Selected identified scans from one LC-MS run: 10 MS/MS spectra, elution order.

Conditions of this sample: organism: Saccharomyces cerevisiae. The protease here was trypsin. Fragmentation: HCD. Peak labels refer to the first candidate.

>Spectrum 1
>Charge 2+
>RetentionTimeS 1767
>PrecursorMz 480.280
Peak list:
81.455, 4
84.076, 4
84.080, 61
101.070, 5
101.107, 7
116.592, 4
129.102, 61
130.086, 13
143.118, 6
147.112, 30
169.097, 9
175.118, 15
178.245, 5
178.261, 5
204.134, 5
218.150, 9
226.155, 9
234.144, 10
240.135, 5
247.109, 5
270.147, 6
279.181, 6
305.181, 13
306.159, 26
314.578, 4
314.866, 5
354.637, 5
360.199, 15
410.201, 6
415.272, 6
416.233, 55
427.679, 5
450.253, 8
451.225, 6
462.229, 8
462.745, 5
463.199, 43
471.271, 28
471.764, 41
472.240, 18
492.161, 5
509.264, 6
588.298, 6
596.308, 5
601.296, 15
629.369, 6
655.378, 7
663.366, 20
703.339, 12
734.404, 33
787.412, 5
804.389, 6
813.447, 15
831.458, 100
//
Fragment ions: {"84.080": "immonium K-NH3", "101.107": "a1", "129.102": "y1-H2O", "130.086": "y1-NH3", "147.112": "y1", "169.097": "int. PA", "218.150": "y2", "226.155": "b2", "270.147": "b6-NH3(2+)", "279.181": "b3-H2O", "305.181": "y3", "416.233": "y9(2+)", "471.271": "precursor-H2O(2+)", "471.764": "precursor-NH3(2+)", "655.378": "b7", "663.366": "y7", "734.404": "y8", "813.447": "b9", "831.458": "y9"}
Sequence: KPASATVSAK [confident, 99%]

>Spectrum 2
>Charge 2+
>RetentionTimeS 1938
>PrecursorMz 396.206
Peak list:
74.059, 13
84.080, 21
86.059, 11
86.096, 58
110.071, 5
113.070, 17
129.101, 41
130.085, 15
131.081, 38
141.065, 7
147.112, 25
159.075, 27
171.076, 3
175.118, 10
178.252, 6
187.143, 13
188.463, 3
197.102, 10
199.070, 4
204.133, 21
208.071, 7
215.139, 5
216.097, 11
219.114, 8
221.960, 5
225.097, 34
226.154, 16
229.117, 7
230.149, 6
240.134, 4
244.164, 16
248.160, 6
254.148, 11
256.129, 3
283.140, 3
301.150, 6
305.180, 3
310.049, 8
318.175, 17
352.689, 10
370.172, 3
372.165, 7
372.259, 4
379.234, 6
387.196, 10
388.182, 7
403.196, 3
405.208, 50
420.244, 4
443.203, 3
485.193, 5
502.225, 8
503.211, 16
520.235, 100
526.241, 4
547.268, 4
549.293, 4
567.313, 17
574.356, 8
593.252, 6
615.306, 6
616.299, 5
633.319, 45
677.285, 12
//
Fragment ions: {"74.059": "immonium T", "84.080": "immonium K-NH3", "110.071": "immonium H", "129.101": "y1-H2O", "130.085": "y1-NH3", "147.112": "y1", "197.102": "a2", "225.097": "b2", "230.149": "y2-H2O", "248.160": "y2", "352.689": "y6(2+)", "372.165": "b3", "387.196": "precursor-H2O(2+)", "420.244": "y4", "443.203": "b4", "526.241": "b5-H2O", "549.293": "y5-H2O", "567.313": "y5"}
Sequence: SHFATTK [confident, 99%]
Another precursor seems to contribute: GTLDSNGK [z=2] - b2 159.075, y2 204.133, y3 318.175, y4 405.208, y5 520.235, y6 633.319

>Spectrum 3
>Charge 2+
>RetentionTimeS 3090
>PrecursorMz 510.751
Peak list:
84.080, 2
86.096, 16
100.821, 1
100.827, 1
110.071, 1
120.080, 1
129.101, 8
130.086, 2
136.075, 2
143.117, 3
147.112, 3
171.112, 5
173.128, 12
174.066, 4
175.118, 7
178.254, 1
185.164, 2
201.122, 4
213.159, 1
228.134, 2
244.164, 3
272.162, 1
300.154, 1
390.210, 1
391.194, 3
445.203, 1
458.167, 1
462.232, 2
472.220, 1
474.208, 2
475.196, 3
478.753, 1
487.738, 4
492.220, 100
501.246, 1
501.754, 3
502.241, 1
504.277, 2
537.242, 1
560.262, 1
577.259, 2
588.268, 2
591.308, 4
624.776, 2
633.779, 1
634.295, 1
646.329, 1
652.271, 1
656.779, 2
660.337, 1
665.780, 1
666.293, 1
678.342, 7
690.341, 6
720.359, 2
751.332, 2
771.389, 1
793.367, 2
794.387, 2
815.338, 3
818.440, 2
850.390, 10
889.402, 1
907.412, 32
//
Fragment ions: {"86.096": "immonium L/I", "143.117": "a2", "171.112": "b2", "175.118": "y1", "228.134": "b3", "391.194": "y3", "445.203": "y9-H2O(2+)", "502.241": "precursor-NH3(2+)", "504.277": "y4", "591.308": "y5", "660.337": "y6-H2O", "678.342": "y6", "793.367": "y7", "850.390": "y8", "889.402": "y9-H2O", "907.412": "y9"}
Sequence: IGGDSSLSER [confident, 99%]

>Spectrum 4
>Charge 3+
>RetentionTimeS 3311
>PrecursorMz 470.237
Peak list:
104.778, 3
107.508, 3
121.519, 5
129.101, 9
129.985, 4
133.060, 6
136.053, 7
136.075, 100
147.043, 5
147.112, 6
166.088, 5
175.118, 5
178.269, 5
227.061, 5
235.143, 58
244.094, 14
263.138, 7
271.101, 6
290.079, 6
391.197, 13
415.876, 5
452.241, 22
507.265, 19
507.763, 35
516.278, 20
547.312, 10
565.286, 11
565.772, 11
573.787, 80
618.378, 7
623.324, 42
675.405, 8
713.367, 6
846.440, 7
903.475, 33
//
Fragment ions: {"129.101": "y1-H2O", "136.075": "immonium Y", "147.112": "y1", "235.143": "a2", "263.138": "b2", "507.265": "y8-H2O(2+)", "507.763": "y8-NH3(2+)", "516.278": "y8(2+)", "573.787": "y9(2+)", "623.324": "y10(2+)"}
Sequence: YVDNNRSNWLK [probable, 90%]

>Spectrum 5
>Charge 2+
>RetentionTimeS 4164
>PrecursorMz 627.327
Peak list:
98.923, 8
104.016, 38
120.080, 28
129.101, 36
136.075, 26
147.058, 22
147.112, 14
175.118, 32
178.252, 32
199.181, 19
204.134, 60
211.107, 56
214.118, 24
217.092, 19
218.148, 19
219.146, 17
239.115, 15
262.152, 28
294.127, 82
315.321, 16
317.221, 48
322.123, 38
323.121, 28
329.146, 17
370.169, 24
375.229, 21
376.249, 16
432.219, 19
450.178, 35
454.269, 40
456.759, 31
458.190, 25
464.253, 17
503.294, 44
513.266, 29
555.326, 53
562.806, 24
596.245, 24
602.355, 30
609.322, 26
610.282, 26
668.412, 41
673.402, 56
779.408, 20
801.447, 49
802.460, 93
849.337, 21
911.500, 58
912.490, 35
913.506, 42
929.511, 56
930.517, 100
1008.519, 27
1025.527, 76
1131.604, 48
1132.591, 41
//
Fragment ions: {"129.101": "y1-H2O", "147.112": "y1", "204.134": "y2", "211.107": "b2-H2O", "317.221": "y3", "329.146": "int. VND", "454.269": "y4", "458.190": "b4", "513.266": "y9(2+)", "555.326": "y5", "562.806": "y10(2+)", "668.412": "y6", "911.500": "y8", "1008.519": "y9-NH3", "1025.527": "y9"}
Sequence: (ac)-SVNDQITHIGK [confident, 99%]

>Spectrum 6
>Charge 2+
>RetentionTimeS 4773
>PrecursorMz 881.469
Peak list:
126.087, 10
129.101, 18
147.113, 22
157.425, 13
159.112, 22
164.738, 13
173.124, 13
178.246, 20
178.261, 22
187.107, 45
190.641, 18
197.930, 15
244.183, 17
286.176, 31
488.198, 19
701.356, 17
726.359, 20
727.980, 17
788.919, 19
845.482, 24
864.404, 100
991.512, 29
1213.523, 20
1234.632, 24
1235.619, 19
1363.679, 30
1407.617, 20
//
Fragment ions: {"129.101": "y1-H2O", "147.113": "y1", "159.112": "a2", "187.107": "b2", "286.176": "b3", "488.198": "int. EDKD", "991.512": "y8", "1234.632": "y10", "1363.679": "y11"}
Sequence: SVVIEDKDVIETC[+71.0371]LK [probable, 90%]

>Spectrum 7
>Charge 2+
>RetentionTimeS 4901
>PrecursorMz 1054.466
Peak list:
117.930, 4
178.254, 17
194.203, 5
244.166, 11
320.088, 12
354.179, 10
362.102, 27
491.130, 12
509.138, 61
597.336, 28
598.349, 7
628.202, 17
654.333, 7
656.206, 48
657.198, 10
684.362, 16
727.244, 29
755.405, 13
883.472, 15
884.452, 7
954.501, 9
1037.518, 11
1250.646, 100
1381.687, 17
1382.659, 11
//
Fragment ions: {"244.166": "y2", "354.179": "int. PQQ", "362.102": "b3", "491.130": "b4-H2O", "509.138": "b4", "597.336": "y5", "656.206": "b5", "684.362": "y6", "727.244": "b6", "755.405": "y7", "883.472": "y9", "954.501": "y10", "1250.646": "y14", "1381.687": "y15"}
Sequence: (ac)-M(ox)DGM(ox)FAMPGAAAGAASPQQPK [confident, 99%]

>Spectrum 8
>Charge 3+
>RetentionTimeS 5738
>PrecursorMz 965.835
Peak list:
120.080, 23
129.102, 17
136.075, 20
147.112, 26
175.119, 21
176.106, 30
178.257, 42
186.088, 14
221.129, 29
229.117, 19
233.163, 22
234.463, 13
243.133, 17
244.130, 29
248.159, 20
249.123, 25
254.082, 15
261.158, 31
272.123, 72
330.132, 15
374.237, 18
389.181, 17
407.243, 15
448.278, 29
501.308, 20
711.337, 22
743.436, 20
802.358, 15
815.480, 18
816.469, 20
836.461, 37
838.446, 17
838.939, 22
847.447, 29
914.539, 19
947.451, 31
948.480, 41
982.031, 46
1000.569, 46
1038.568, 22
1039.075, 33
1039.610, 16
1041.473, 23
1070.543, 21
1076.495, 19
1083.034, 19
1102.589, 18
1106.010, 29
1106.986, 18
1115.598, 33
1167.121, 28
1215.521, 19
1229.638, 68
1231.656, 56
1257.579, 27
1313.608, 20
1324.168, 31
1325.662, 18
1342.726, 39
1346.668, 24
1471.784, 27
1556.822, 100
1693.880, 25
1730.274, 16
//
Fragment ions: {"120.080": "immonium F", "175.119": "y1", "221.129": "a2", "249.123": "b2", "501.308": "y4", "815.480": "y7", "838.446": "y15-H2O(2+)", "838.939": "y15-NH3(2+)", "847.447": "y15(2+)", "914.539": "y8", "982.031": "y18(2+)", "1038.568": "y19(2+)", "1039.075": "y19(2+) M+1", "1102.589": "y20(2+)", "1167.121": "y21(2+)", "1231.656": "y11", "1324.168": "y24(2+)", "1346.668": "y12", "1556.822": "y14", "1693.880": "y15"}
Sequence: FTGQEEQIGIVHPLDSTEVSNLVQVR [confident, 99%]

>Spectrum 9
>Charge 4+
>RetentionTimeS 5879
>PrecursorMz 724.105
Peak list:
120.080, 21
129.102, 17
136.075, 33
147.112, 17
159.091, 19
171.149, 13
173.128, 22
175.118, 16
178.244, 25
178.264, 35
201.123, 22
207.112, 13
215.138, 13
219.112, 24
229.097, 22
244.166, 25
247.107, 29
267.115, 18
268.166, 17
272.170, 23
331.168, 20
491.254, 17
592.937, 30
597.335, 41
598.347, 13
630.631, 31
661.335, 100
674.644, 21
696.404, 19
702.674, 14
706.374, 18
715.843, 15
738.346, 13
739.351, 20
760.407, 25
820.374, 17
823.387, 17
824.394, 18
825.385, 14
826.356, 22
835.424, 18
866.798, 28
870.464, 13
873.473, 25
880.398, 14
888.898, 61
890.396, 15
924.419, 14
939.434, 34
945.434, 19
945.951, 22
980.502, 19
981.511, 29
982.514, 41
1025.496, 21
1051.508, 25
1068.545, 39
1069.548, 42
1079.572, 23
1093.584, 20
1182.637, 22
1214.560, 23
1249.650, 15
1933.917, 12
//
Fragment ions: {"136.075": "immonium Y", "159.091": "immonium W", "175.118": "y1", "331.168": "y5(2+)", "592.937": "b14(3+)", "597.335": "y5-CH4SO", "630.631": "b15(3+)", "661.335": "y5", "696.404": "y6-CH4SO", "760.407": "y6", "820.374": "b13(2+)", "826.356": "b7", "835.424": "y13(2+)", "873.473": "y7", "880.398": "b14-NH3(2+)", "888.898": "b14(2+)", "939.434": "b8", "945.434": "b15(2+)"}
Sequence: TMNHNDLIWVHDYHLMLVPEM(ox)LR [probable, 90%]

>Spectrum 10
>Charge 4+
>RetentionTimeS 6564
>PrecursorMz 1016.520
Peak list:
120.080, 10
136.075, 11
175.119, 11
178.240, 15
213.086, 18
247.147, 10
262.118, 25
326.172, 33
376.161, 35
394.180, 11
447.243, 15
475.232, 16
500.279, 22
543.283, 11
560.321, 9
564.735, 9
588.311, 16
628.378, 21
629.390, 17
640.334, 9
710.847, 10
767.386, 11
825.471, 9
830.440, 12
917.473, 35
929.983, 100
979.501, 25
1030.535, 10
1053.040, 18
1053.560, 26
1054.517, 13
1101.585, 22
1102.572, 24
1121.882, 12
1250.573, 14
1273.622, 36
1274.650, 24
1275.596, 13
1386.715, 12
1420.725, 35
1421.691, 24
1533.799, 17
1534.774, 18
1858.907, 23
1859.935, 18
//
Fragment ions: {"120.080": "immonium F", "136.075": "immonium Y", "175.119": "y1", "213.086": "int. PD", "262.118": "b2", "326.172": "int. PDI", "376.161": "b3", "394.180": "int. M(ox)VF", "475.232": "b4", "500.279": "y4", "560.321": "a5", "588.311": "b5", "628.378": "y5", "710.847": "y13(2+)", "767.386": "y14(2+)", "830.440": "y7", "917.473": "y8", "929.983": "y17(2+)", "979.501": "y18(2+)", "1030.535": "y9", "1053.040": "y19(2+)", "1101.585": "y10", "1102.572": "y20(2+)", "1273.622": "y12", "1386.715": "b25-H2O(2+)", "1420.725": "y13", "1533.799": "y14", "1859.935": "b17"}
Sequence: FNNVLLTADKFASAGYM(ox)VFVPDILFGDAISSDKPIDR [confident, 99%]